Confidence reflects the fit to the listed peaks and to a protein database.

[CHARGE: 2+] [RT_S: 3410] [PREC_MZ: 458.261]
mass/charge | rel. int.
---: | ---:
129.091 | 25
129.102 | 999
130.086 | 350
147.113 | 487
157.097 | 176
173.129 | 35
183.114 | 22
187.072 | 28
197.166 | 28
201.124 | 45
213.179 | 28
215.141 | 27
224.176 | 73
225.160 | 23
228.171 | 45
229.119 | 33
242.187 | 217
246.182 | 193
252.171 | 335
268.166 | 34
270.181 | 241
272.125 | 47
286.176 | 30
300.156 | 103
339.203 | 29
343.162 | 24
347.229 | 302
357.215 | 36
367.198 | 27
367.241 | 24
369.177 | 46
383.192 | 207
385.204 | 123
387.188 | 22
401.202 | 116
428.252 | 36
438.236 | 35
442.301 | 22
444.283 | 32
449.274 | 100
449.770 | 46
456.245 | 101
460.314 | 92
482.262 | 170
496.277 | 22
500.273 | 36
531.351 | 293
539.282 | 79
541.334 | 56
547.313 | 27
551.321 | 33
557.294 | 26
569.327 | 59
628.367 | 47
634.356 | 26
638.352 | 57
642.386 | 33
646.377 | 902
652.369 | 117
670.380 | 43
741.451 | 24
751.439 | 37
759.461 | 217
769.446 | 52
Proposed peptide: KISEDPVK, 80%; or something unlisted, 20%
Precursor neutral mass: 914.507 Da
Labelled peaks: y1+ at 147.113 | y2+ at 246.182 | b2+ at 242.187 | b7++ at 385.204 | y1-H2O+ at 129.102 | y1-NH3+ at 130.086 | y2-H2O+ at 228.171 | b2-H2O+ at 224.176 | b2-NH3+ at 225.160

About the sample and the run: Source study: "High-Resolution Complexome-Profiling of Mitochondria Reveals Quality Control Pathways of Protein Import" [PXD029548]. The sample under study is from Saccharomyces cerevisiae. Sample conditions: material: isolated mitochondria; extract: digitonin-solubilised protein complexes, blue native gel slice; fraction: gel slice 113. Protein digestion was performed with trypsin. The data come from Orbitrap Exploris 480.